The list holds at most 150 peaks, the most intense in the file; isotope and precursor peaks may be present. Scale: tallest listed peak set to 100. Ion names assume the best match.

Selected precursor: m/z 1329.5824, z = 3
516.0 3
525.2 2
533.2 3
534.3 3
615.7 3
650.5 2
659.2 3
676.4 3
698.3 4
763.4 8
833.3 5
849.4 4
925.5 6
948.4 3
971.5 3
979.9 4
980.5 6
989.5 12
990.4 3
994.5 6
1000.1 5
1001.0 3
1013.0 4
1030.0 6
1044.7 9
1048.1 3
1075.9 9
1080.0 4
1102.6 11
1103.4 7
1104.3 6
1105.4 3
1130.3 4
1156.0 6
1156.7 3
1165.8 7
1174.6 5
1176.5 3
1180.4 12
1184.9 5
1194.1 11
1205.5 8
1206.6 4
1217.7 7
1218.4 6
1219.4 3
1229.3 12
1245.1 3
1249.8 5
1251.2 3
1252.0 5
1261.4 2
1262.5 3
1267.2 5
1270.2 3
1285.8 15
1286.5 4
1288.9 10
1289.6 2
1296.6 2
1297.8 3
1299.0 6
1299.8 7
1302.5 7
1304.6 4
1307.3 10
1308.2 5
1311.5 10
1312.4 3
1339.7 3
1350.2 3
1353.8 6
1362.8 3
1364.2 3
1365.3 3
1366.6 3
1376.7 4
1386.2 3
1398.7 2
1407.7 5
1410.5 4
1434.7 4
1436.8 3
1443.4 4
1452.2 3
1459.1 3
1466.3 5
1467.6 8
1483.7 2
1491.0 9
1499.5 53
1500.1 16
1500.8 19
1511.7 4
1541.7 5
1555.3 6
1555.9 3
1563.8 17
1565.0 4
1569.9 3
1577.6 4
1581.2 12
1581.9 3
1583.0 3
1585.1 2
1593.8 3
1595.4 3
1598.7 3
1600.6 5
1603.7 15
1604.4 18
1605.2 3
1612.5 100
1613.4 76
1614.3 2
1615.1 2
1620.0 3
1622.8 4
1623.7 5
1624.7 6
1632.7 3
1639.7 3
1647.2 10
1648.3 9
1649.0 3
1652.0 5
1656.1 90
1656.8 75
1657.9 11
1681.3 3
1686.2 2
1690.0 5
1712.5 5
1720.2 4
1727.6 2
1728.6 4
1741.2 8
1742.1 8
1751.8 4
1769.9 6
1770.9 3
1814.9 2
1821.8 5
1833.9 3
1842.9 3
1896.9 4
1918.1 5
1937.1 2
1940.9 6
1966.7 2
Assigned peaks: none
Potential peptides: no peptide assigned
Neutral mass: 3985.725 Da

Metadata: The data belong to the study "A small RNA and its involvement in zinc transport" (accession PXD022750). The sample originates from Haloferax volcanii. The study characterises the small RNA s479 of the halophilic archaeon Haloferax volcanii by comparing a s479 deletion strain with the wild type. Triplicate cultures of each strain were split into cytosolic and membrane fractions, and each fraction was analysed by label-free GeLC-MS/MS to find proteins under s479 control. Digestion protease: trypsin. Precursors were fragmented using CID; instrument: LTQ Orbitrap Velos. MS2 resolution: low (0.5 m/z tolerance).